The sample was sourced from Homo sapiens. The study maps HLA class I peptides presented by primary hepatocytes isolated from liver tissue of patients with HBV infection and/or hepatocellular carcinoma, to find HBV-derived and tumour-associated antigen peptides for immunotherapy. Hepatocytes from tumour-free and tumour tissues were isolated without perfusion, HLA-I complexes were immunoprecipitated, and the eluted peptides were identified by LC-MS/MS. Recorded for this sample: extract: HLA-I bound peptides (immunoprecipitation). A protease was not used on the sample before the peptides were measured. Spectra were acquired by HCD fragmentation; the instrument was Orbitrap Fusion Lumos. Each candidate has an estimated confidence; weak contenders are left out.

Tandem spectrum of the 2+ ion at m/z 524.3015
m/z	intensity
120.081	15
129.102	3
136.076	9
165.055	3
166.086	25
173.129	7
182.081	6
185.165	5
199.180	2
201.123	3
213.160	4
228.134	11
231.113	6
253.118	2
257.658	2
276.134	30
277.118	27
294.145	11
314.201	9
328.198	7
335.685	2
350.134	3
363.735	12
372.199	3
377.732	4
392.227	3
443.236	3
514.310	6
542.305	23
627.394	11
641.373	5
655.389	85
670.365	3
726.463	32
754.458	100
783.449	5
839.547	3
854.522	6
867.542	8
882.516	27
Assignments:
166.086	y1
294.145	y2
372.199	b3
443.236	b4
542.305	b5
655.389	b6
328.198	b6^2
754.458	b7
377.732	b7^2
882.516	b8
276.134	y2-18
277.118	y2-17
514.310	a5
627.394	a6
726.463	a7
854.522	a8
185.165	internal-VL-28
213.160	internal-VL
228.134	internal-VQ
120.081	imm F
Peptide matches:
- SQRAVLVQF, 0.99
Molecular formula: C47H78N14O13
Calculated monoisotopic mass: 1046.5873 Da
Precursor mass error: +1.1 ppm
Share of listed intensity explained: 82%
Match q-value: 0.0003
Measured neutral mass: 1046.588 Da
Residues whose order the peaks leave open: S1-R3